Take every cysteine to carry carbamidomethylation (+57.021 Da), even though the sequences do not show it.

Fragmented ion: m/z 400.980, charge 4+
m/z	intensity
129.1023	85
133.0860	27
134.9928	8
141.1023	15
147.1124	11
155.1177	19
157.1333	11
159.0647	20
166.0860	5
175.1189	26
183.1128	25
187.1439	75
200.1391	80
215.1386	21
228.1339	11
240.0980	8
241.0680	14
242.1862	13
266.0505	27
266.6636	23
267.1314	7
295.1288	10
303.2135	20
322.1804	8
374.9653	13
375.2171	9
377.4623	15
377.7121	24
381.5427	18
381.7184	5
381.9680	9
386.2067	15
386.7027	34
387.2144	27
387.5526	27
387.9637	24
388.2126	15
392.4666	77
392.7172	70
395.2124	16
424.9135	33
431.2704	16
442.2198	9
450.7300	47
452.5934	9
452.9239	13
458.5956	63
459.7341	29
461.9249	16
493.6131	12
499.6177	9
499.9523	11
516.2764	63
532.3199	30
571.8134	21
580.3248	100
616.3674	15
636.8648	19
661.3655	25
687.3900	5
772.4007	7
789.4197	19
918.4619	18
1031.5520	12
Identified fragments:
175.1189  y1 +R
303.2135  y2 +K
431.2704  y3 +Q
532.3199  y4 +T
266.6636  y4^2+
661.3655  y5 +E
789.4197  y6 +Q
395.2124  y6^2+
918.4619  y7 +E
459.7341  y7^2+
1031.5520  y8 +I
516.2764  y8^2+
580.3248  y9^2+ +K
387.2144  y9^3+
636.8648  y10^2+ +L
424.9135  y10^3+
687.3900  y11^2+ +T
458.5956  y11^3+
228.1339  b2 +NL
322.1804  y5-H2O^2+
772.4007  y6-NH3
386.2067  y6-H2O^2+
386.7027  y6-NH3^2+
450.7300  y7-H2O^2+
571.8134  y9-NH3^2+
200.1391  a2
187.1439  int(LT-CO)
215.1386  int(LT)
242.1862  int(LK)
387.5526  y9^3+ M+1
Proposed peptide: NLTLKIEQETQKR
Estimated probability: 0.99
Explained intensity: 58%
Backbone bonds with an ion: 11 of 12
From protein: Rho-associated protein kinase 2 (ROCK2, O75116)
Position in protein: 791-803
Organism: Homo sapiens

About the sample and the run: In terms of species, the sample is from Homo sapiens. Peptides were generated by digestion with trypsin. The method of fragmentation was HCD.